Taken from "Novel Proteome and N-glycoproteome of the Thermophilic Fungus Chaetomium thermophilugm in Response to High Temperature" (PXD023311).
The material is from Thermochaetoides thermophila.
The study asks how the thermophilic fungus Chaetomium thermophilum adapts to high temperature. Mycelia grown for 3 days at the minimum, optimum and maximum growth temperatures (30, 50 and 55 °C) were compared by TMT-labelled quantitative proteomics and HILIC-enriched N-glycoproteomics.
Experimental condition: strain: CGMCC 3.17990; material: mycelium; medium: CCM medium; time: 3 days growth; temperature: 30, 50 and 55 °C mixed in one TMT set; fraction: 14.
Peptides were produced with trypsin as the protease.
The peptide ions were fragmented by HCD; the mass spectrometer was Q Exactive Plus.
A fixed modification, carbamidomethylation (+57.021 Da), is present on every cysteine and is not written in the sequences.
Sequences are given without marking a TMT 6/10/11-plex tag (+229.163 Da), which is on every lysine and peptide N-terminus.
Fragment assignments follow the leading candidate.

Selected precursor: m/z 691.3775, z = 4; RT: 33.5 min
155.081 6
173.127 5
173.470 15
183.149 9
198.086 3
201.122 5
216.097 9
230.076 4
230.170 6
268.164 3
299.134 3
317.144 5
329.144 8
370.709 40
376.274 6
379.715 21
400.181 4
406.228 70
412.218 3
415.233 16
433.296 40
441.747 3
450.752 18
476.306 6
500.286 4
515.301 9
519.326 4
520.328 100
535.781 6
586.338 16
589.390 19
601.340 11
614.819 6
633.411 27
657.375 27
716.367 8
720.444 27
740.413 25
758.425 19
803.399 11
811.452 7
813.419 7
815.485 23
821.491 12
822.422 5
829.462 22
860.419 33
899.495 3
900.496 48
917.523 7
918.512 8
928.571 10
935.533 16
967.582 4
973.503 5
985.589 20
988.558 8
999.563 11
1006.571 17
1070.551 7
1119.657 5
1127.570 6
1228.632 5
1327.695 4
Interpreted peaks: VT-CO internal = 173.13 | TN-H2O internal = 198.09 | VT internal = 201.12 | TN internal = 216.10 | ND internal = 230.08 | tag ion = 230.17 | TNT-H2O internal = 299.13 | TNT internal = 317.14 | VND internal = 329.14 | y1 = 376.27 | AVND internal = 400.18 | y2 = 433.30 | b3 = 515.30 | y3 = 520.33 | b4 = 586.34 | y4 = 633.41 | b5 = 657.38 | y5 = 720.44 | b6-H2O = 740.41 | b6 = 758.43 | b7-H2O = 811.45 | y6 = 821.49 | b7 = 829.46 | b8 = 900.50 | y7-H2O = 917.52 | y7-NH3 = 918.51 | y7 = 935.53 | y8-H2O = 988.56 | b9 = 999.56 | y8 = 1006.57 | y9 = 1119.66 | b11 = 1228.63 | b12 = 1327.70
Best match: VADAATAAVNDVTNTLANTSISGK
Posterior probability: 99%
Chemical formula: C111[13C]8H202N30[15N]2O42 | Calculated monoisotopic mass: 2761.4863 Da | Share of listed intensity explained: 56% | Bonds covered: 18 of 23 | Measured neutral mass: 2761.481 Da | Order taken from the database: V1-D3, N10-D11, T13-T15